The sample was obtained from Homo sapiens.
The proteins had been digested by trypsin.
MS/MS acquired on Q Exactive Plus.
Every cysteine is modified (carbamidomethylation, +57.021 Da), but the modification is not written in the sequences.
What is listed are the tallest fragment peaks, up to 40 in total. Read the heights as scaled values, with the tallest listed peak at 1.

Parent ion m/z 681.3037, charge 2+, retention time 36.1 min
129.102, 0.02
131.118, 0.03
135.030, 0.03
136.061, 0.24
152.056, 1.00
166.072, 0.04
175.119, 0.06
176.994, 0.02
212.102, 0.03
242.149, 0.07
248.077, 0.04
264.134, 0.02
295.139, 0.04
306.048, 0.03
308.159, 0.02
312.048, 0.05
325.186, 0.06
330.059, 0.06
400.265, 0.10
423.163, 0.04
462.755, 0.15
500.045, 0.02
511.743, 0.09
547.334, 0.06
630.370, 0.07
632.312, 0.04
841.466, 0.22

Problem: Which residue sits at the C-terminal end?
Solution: Arginine (R)

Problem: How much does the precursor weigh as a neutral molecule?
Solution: Subtract 1.00728 from the m/z and multiply the result by 2: 1360.593 Da.

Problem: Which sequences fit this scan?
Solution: LQT(+79.97)PNT(+79.97)FPKR
Match probability: 0.99
Other possibilities: none close

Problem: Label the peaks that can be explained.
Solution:
175.12 → y1
242.15 → b2
325.19 → b3-H3PO4
400.27 → y3
423.16 → b3
511.74 → y8-H3PO4 2+
547.33 → y4
630.37 → y5-H3PO4
632.31 → prec-H3PO4 2+
841.47 → y7-H3PO4